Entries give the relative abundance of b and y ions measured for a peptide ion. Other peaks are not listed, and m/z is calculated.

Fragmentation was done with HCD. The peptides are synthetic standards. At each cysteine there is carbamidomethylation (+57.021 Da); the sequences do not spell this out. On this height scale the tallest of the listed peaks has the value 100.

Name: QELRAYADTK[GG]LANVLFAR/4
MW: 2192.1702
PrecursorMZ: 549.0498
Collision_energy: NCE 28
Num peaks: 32
175.119 6 y1
197.116 2 y3 2+
246.156 10 y2
253.658 6 y4 2+
258.108 4 b2
303.192 2 y5 2+
393.224 84 y3
416.719 1 b7 2+
492.260 1 b12 3+
506.309 100 y4
524.757 4 b9 2+
563.297 2 b14 3+
573.343 5 y9 2+
598.331 2 b5
605.377 25 y5
623.867 5 y10 2+
645.826 2 b10 2+
646.030 3 y16 3+
681.380 4 y11 2+
689.044 2 y17 3+
702.367 3 b11 2+
716.899 4 y12 2+
719.420 44 y6
737.886 3 b12 2+
761.394 3 b6
790.457 28 y7
794.908 4 b13 2+
832.431 3 b7
844.442 6 b14 2+
903.541 11 y8
947.458 3 b8
1048.506 8 b9

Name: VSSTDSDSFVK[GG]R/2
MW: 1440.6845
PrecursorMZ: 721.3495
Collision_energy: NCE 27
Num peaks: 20
175.119 31 y1
187.108 36 b2
274.140 4 b3
417.257 39 y2
476.746 7 y7 2+
490.214 18 b5
516.325 34 y3
534.259 13 y8 2+
584.783 29 y9 2+
628.299 74 y10 2+
663.394 27 y4
671.815 74 y11 2+
750.426 69 y5
865.453 56 y6
952.485 100 y7
1067.512 95 y8
1168.559 46 y9
1255.591 52 y10
1267.580 6 b11
1342.623 18 y11

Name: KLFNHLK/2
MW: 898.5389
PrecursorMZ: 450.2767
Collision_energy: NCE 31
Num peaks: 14
147.113 91 y1
242.186 21 b2
260.197 32 y2
320.682 21 b5 2+
377.224 6 b6 2+
386.229 9 y6 2+
389.255 3 b3
397.256 32 y3
503.298 6 b4
511.299 24 y4
640.357 53 b5
658.367 100 y5
753.441 29 b6
771.451 91 y6

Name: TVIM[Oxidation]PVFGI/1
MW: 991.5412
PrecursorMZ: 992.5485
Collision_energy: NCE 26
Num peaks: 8
314.207 17 b3
336.192 24 y3
461.243 46 b4
532.313 100 y5
657.364 31 b6
679.348 34 y6
804.432 16 b7
861.454 13 b8

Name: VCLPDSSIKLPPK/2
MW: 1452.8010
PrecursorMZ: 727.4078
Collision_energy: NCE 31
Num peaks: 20
147.113 6 y1
244.166 13 y2
260.106 100 b2
341.218 56 y3
373.190 19 b3
435.276 1 y8 2+
454.302 8 y4
492.790 1 y9 2+
541.316 31 y10 2+
582.397 4 y5
597.858 18 y11 2+
677.874 7 y12 2+
782.513 3 y7
869.545 8 y8
984.572 7 y9
1000.513 1 b9
1081.625 86 y10
1113.597 12 b10
1194.709 13 y11
1210.650 2 b11

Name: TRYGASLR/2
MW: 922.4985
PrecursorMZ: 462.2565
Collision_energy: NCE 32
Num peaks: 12
175.119 86 y1
258.156 15 b2
288.203 4 y2
375.235 5 y3
411.733 13 y7 2+
446.272 7 y4
478.241 2 b4
503.294 41 y5
549.278 11 b5
636.310 41 b6
666.357 100 y6
749.394 25 b7

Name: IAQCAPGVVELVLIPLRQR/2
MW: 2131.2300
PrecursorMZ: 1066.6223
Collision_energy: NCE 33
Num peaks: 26
175.119 41 y1
185.128 10 b2
303.178 10 y2
313.187 24 b3
473.218 17 b4
544.255 14 b5
554.372 16 y9 2+
669.415 48 y5
717.961 7 y12 2+
782.500 17 y6
794.998 100 y14 2+
797.397 11 b8
830.517 31 y15 2+
895.584 11 y7
896.466 9 b9
910.532 24 y16 2+
974.562 19 y17 2+
994.652 12 y8
1010.080 35 y18 2+
1025.508 14 b10
1107.736 25 y9
1236.779 15 y10
1335.847 17 y11
1350.745 8 b13
1588.990 47 y14
1958.126 8 b18

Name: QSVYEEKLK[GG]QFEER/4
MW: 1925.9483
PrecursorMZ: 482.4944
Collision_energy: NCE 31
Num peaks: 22
175.119 39 y1
216.098 7 b2
290.640 9 y4 2+
304.162 49 y2
315.166 8 b3
354.669 3 y5 2+
407.215 4 b9 3+
433.204 98 y3
475.738 12 y6 2+
483.916 19 y10 3+
489.251 6 b8 2+
532.280 14 y7 2+
538.270 25 y11 3+
571.293 4 y12 3+
580.273 100 y4
596.328 36 y8 2+
660.849 57 y9 2+
708.331 37 y5
725.370 53 y10 2+
806.902 46 y11 2+
950.469 9 y6
1063.553 7 y7

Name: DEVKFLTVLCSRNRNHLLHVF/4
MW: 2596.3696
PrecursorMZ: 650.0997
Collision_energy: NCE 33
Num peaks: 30
166.086 47 y1
245.077 100 b2
265.155 31 y2
344.145 13 b3
402.214 8 y3
472.240 2 b4
515.298 2 y4
518.269 6 y12 3+
588.986 2 y14 3+
619.309 10 b5
622.669 6 y15 3+
657.339 5 b16 3+
660.363 13 y16 3+
695.034 18 b17 3+
696.884 2 y11 2+
709.386 22 y17 3+
732.393 4 b6
732.728 50 b18 3+
752.085 16 y18 3+
765.441 4 y6
776.899 5 y12 2+
778.415 56 b19 3+
785.107 3 y19 3+
833.440 7 b7
882.976 4 y14 2+
932.509 15 b8
933.499 14 y15 2+
990.041 12 y16 2+
1063.576 13 y17 2+
1098.589 7 b18 2+

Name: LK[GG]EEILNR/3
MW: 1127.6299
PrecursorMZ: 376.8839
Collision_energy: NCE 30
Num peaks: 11
175.119 25 y1
201.627 2 y3 2+
289.162 22 y2
356.229 5 b2
402.246 100 y3
485.272 7 b3
515.330 7 y4
614.314 7 b4
644.373 3 y5
727.398 2 b5
773.415 5 y6

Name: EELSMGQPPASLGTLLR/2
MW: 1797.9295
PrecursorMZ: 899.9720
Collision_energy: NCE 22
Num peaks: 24
175.119 4 y1
259.092 3 b2
288.203 3 y2
372.177 4 b3
401.287 2 y3
459.209 3 b4
512.811 7 y10 2+
559.356 5 y5
590.249 4 b5
647.271 4 b6
670.871 2 y13 2+
714.387 6 y14 2+
759.472 3 y7
770.929 7 y15 2+
775.329 31 b7
872.382 2 b8
927.562 6 y9
1024.615 100 y10
1152.674 6 y11
1209.695 16 y12
1240.588 2 b12
1340.735 6 y13
1427.767 6 y14
1624.825 2 b16